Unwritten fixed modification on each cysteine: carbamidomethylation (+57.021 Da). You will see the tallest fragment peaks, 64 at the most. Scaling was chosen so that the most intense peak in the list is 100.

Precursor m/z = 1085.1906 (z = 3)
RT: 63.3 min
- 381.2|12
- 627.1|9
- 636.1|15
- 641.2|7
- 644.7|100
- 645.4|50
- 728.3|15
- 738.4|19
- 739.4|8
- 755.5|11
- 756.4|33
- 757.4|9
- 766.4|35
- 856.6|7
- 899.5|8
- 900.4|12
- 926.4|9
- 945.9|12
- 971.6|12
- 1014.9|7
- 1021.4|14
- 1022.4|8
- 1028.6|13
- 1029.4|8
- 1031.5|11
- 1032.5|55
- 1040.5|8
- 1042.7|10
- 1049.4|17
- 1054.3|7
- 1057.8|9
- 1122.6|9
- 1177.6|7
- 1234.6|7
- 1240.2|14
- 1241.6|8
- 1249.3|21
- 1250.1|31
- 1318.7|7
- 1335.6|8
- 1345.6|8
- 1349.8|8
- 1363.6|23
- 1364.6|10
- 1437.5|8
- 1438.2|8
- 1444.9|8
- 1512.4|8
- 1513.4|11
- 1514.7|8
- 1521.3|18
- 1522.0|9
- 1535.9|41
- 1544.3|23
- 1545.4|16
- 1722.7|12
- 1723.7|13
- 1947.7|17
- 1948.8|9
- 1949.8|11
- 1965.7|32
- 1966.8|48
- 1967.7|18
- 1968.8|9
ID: R[Label:13C(6)15N(4)]PQYSNPPVQGEVMEGADNQGAGEQGR[Label:13C(6)15N(4)]PVR[Label:13C(6)15N(4)] (90%)
Modifications: a heavy SILAC label on R1, a heavy SILAC label on R27 and a heavy SILAC label on R30
Theoretical neutral mass: 3252.5473 Da
Mass error: +0.8 ppm
Share of listed intensity explained: 53%
Bonds covered: 11 of 29
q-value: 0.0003
Order taken from the database: P2-N6, P7-V9, V13-E15, G16-A17, Q20-R27, P28-R30
Explained peaks:
- 381.2|12 <y3>
- 627.1|9 <none>
- 636.1|15 <none>
- 641.2|7 <none>
- 644.7|100 <y12 2+>
- 645.4|50 <none>
- 728.3|15 <a6>
- 738.4|19 <b6-H2O or y14 2+>
- 739.4|8 <none>
- 755.5|11 <none>
- 756.4|33 <b6>
- 757.4|9 <b6 isotope>
- 766.4|35 <y15 2+>
- 856.6|7 <none>
- 899.5|8 <none>
- 900.4|12 <y8-H2O or y26 3+>
- 926.4|9 <b17 2+>
- 945.9|12 <y18 2+>
- 971.6|12 <none>
- 1014.9|7 <none>
- 1021.4|14 <a9>
- 1022.4|8 <none>
- 1028.6|13 <y10-H2O>
- 1029.4|8 <none>
- 1031.5|11 <b9-H2O or b19-H2O 2+>
- 1032.5|55 <none>
- 1040.5|8 <b19 2+>
- 1042.7|10 <none>
- 1049.4|17 <b9>
- 1054.3|7 <none>
- 1057.8|9 <none>
- 1122.6|9 <none>
- 1177.6|7 <b10>
- 1234.6|7 <b11>
- 1240.2|14 <none>
- 1241.6|8 <none>
- 1249.3|21 <none>
- 1250.1|31 <y24 2+>
- 1318.7|7 <none>
- 1335.6|8 <a12>
- 1345.6|8 <none>
- 1349.8|8 <none>
- 1363.6|23 <b12>
- 1364.6|10 <b12 isotope>
- 1437.5|8 <b27 2+>
- 1438.2|8 <none>
- 1444.9|8 <none>
- 1512.4|8 <none>
- 1513.4|11 <none>
- 1514.7|8 <y15-NH3>
- 1521.3|18 <none>
- 1522.0|9 <none>
- 1535.9|41 <none>
- 1544.3|23 <y29 2+>
- 1545.4|16 <none>
- 1722.7|12 <b15>
- 1723.7|13 <b15 isotope>
- 1947.7|17 <none>
- 1948.8|9 <none>
- 1949.8|11 <none>
- 1965.7|32 <b18>
- 1966.8|48 <b18 isotope>
- 1967.7|18 <none>
- 1968.8|9 <none>

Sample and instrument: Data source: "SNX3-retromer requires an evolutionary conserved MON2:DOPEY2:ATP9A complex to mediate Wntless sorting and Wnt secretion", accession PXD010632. The sample under study is from Homo sapiens. Experimental condition: strain: RPE-1; material: cell lysate; extract: GFP nanotrap immunoprecipitation; silac channels: GFP (light), GFP-SNX3 (medium), GFP-SNX12 (heavy). Enzymatic digestion was performed using trypsin. Precursors were fragmented using CID; instrument: LTQ Orbitrap Velos. Fragment masses are of low resolution, good to about 0.5 m/z.